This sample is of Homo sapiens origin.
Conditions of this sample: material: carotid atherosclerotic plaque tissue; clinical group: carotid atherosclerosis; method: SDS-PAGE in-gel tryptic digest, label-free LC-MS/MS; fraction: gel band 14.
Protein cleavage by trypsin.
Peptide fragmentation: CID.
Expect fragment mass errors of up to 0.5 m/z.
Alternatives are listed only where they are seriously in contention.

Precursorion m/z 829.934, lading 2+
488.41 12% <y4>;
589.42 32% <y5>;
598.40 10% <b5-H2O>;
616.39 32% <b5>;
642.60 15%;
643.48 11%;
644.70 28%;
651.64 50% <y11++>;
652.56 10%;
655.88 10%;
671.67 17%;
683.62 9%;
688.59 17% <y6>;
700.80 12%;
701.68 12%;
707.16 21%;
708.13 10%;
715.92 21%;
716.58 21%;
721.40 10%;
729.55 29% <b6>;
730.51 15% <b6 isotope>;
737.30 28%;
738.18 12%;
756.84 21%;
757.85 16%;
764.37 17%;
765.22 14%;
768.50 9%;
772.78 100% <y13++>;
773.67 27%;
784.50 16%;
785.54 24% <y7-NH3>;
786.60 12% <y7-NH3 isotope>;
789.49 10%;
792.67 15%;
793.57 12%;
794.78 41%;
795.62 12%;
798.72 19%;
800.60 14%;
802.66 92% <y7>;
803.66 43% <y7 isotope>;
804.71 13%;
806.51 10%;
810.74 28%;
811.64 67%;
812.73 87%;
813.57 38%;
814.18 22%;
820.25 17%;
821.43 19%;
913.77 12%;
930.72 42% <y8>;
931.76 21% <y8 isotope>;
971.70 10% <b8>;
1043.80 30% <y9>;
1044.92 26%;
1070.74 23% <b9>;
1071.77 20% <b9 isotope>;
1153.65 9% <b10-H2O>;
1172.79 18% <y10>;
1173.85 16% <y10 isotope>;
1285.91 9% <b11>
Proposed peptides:
1) DLEEELKNVTNNLK (confidence 0.99)
Mods: none | Bonds covered: 10 of 13 | From protein: Tropomyosin alpha-4 chain (TPM4, P67936) | Position in protein: 156-169 | Organism: Homo sapiens | Peptide ends: one end was not made by the enzyme | Order not shown by the fragments: L2-E3, N12-K14